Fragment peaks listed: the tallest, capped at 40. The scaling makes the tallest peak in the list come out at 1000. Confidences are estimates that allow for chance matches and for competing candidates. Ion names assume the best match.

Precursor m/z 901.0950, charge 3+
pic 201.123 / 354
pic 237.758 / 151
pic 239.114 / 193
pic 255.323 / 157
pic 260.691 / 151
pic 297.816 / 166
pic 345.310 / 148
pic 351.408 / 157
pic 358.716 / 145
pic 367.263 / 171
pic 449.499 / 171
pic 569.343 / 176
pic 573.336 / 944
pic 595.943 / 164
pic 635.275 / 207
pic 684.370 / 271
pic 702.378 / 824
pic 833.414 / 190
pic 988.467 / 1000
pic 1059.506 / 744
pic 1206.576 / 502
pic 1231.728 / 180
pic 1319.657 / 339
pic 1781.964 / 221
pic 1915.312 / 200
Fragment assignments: 988.467 (y9), 573.336 (y5), 702.378 (y6), 1059.506 (y10), 1206.576 (y11), 201.123 (b2), 1319.657 (y12), 684.370 (y6-H2O), 239.114 (int. HT)
Call: ISIKDDDNHTGADLFAGNDEPITSR (probable, 90%)
Formula: C113H177N33O44
Monoisotopic mass: 2700.2627 Da
Error: +0.2 ppm
Cleavages seen: 7 of 24
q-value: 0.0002
Organism: Chlorobaculum tepidum
Order not shown by the fragments: I1-S2, I3-D13, G17-D19, P21-R25

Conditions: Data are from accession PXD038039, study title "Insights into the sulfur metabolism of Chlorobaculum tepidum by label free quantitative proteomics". The sample was taken from Chlorobaculum tepidum TLS. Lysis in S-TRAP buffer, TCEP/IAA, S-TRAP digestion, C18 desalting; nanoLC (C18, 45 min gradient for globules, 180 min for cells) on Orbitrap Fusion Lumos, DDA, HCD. Sample conditions: material: extracellular sulfur globules; time: 40 hours post incubation. Protease: trypsin. Ions fragmented via HCD.